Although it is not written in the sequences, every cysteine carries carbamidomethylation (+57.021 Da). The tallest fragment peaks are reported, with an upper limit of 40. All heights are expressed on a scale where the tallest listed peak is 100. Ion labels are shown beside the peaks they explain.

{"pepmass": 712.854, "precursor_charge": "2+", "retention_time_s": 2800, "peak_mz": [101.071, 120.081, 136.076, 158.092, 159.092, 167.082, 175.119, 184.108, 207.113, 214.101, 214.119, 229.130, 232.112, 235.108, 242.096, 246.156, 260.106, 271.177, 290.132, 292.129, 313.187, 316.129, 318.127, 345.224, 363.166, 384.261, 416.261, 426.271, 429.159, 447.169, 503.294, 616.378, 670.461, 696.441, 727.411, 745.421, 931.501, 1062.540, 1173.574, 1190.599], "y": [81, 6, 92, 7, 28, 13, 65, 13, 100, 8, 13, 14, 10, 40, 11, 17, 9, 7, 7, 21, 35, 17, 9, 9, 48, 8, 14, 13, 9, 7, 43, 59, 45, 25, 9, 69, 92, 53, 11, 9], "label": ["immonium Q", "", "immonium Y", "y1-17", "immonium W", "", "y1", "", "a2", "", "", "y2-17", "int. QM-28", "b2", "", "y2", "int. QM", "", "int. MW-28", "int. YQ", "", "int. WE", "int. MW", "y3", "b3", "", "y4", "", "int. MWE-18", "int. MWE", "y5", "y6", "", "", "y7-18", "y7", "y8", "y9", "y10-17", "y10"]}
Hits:
#1 AYQMWELSAVAR (confident, 99%)
PTMs: none | Formula: C64H97N17O18S | Matched intensity: 83% | Neutral mass: 1423.693 Da | Residues the ladder does not order: A1-Y2

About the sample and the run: Sample species: Homo sapiens. The sample: clinical group: histologically normal; time: adult; material: monocytes; extract: basic reversed-phase peptide fractionation; method: basic reversed-phase fractionation, LTQ Orbitrap Velos; fraction: 19. MS2 fragmentation method: HCD.